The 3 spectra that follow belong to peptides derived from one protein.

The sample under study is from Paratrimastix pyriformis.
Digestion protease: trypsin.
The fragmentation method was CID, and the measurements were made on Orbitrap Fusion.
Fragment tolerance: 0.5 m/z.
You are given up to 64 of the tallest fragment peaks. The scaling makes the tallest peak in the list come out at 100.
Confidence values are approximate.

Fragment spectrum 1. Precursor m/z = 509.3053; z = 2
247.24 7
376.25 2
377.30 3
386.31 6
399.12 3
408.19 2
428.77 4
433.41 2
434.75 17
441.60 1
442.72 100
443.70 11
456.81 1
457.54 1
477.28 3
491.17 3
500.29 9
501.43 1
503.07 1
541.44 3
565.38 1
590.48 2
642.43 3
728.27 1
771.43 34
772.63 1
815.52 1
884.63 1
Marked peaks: 247.24 -> y_2 | 376.25 -> y_3 | 477.28 -> y_4 | 500.29 -> p-H2O++ | 541.44 -> b_3 | 642.43 -> b_4 | 771.43 -> b_5 | 772.63 -> b_5 iso1 | 884.63 -> b_6
Candidates, best first:
* [TMT6plex]-VIVTEID: confident

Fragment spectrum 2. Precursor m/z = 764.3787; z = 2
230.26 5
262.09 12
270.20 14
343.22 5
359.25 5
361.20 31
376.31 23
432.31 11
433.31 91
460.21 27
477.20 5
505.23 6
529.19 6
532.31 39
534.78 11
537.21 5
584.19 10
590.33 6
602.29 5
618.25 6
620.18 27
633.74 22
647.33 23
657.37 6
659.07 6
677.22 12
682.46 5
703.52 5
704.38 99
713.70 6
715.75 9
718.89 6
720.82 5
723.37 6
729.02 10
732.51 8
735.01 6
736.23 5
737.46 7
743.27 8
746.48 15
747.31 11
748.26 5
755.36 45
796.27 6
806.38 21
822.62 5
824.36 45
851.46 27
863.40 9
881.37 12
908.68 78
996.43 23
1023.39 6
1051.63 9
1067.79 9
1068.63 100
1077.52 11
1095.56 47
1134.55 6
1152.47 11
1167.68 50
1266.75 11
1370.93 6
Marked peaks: 262.09 -> b_2 | 343.22 -> b_3-H2O | 359.25 -> y_1-NH3 | 361.20 -> b_3 | 376.31 -> y_1 | 432.31 -> a_4 | 433.31 -> y_2 | 460.21 -> b_4 | 532.31 -> y_3 | 534.78 -> y_8++ | 584.19 -> y_9++ | 602.29 -> b_5-H2O | 620.18 -> b_5 | 633.74 -> y_10++ | 647.33 -> y_4 | 677.22 -> b_6 | 704.38 -> y_5 | 755.36 -> p-H2O++ | 796.27 -> a_7 | 806.38 -> b_7-H2O | 824.36 -> b_7 | 851.46 -> y_6 | 863.40 -> b_8-H2O | 881.37 -> b_8 | 908.68 -> y_7 | 996.43 -> b_9 | 1068.63 -> y_8 | 1077.52 -> b_10-H2O | 1095.56 -> b_10 | 1134.55 -> b_11-H2O | 1152.47 -> b_11 | 1167.68 -> y_9 | 1266.75 -> y_10
Candidates, best first:
* TC[Carbamidomethyl]VVC[Carbamidomethyl]GFGDVGK[TMT6plex]: confident

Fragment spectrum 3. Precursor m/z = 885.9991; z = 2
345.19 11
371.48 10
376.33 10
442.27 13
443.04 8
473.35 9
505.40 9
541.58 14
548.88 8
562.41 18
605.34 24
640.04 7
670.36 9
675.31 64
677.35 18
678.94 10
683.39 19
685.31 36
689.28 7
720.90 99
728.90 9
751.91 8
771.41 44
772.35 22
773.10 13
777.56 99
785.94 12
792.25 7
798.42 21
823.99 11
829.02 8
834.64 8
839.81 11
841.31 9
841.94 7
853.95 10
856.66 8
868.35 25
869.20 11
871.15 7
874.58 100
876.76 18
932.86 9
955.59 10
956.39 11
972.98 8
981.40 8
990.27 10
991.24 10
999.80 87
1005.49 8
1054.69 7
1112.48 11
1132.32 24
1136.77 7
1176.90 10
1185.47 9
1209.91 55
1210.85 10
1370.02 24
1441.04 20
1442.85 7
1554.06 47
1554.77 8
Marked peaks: 442.27 -> b_2 | 541.58 -> b_3 | 562.41 -> y_5 | 675.31 -> y_6 | 771.41 -> b_5 | 772.35 -> b_5 iso1 | 856.66 -> a_6 | 999.80 -> b_7 | 1209.91 -> b_9 | 1210.85 -> b_9 iso1 | 1370.02 -> b_10 | 1441.04 -> b_11 | 1442.85 -> y_13 | 1554.06 -> b_12
Candidates, best first:
* [TMT6plex]-VIVTEIDPIC[Carbamidomethyl]ALQA: confident

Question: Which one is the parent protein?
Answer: Adenosylhomocysteinase (PAPYR_7721, A0ABQ8UEP3).

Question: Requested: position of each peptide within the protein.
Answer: TCVVCGFGDVGK (249-260), VIVTEID (273-279), VIVTEIDPICALQA (273-286).

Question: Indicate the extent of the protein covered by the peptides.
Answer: 6%, that is 26 of 466 residues.